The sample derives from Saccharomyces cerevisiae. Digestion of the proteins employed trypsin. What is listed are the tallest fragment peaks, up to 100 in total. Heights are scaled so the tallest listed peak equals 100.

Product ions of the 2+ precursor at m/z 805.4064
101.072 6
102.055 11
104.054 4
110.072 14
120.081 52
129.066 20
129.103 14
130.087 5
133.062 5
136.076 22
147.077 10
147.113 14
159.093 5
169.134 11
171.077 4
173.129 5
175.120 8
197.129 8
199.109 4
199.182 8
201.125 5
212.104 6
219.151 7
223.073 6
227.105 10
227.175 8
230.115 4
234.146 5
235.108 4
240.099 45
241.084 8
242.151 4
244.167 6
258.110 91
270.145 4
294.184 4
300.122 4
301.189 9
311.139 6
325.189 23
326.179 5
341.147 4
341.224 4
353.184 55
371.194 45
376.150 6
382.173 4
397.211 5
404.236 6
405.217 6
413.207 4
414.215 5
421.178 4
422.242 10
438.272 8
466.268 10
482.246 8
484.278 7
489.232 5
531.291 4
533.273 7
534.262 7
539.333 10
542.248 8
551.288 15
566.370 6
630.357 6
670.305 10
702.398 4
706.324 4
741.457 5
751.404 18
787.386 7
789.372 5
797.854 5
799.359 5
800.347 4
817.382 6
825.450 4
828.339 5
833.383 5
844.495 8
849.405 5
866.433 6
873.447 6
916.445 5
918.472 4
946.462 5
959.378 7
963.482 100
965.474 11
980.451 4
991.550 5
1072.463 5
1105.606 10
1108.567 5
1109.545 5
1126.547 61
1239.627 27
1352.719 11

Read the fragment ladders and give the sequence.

Charge 2+ and m/z 805.4064 put the neutral mass of the precursor at 1608.798 Da.

The y ions, taken from the C-terminus, build up from water plus a proton (19.018):
y1 147.113: +128.095 = K
y2 294.184: +147.071 = F
y3 422.242: +128.058 = Q
y4 551.288: +129.046 = E
y6 751.404: +200.116 = maybe L/I + S, or T + V; order not shown
y7 866.433: +115.029 = D
y8 963.482: +97.049 = P
y9 1126.547: +163.065 = Y
y10 1239.627: +113.080 = L/I
y11 1352.719: +113.092 = L/I
From the last y ion up to MH+: 257.09 = maybe E + Q; order not shown

b ladder from the N-terminus, baseline proton = 1.007:
b2 258.110: +257.103 = maybe A + W, or E + Q; order not shown
b3 371.194: +113.084 = L/I
b4 484.278: +113.084 = L/I
b 946.462: +462.184 = an open gap

From b 946.462, y 751.404 and the neutral mass: 87.05 = S
From b 946.462, y 551.288 and the neutral mass: 113.06 = L/I

Result: {257.103}LLYPDSLEQFK, incomplete where a mass is shown. L stands for leucine or isoleucine, which have the same mass.

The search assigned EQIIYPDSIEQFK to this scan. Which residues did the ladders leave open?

Gap 257.103 -> EQ (257.101)
The peptide's calculated mass is 1608.804 Da.

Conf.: confident, 99%
Ion assignments: imm(Q) at 101.07; a1 at 102.06; imm(F) at 120.08; y1-H2O at 129.10; y1-NH3 at 130.09; imm(Y) at 136.08; y1 at 147.11; int SI-CO at 173.13; int II-CO at 199.18; int SI at 201.13; int II at 227.18; a2 at 230.12; b2-H2O at 240.10; b2-NH3 at 241.08; int QI at 242.15; b2 at 258.11; y2 at 294.18; int PDS at 300.12; b3-H2O at 353.18; b3 at 371.19; int YPD at 376.15; y3-NH3 at 405.22; int PDSI at 413.21; y3 at 422.24; b4-H2O at 466.27; y8++ at 482.25; b4 at 484.28; y4-H2O at 533.27; y4-NH3 at 534.26; int PDSIE at 542.25; y4 at 551.29; int PDSIEQ at 670.31; y6 at 751.40; y7-NH3 at 849.41; y7 at 866.43; b8 at 946.46; y8 at 963.48; y9 at 1126.55; y10 at 1239.63; y11 at 1352.72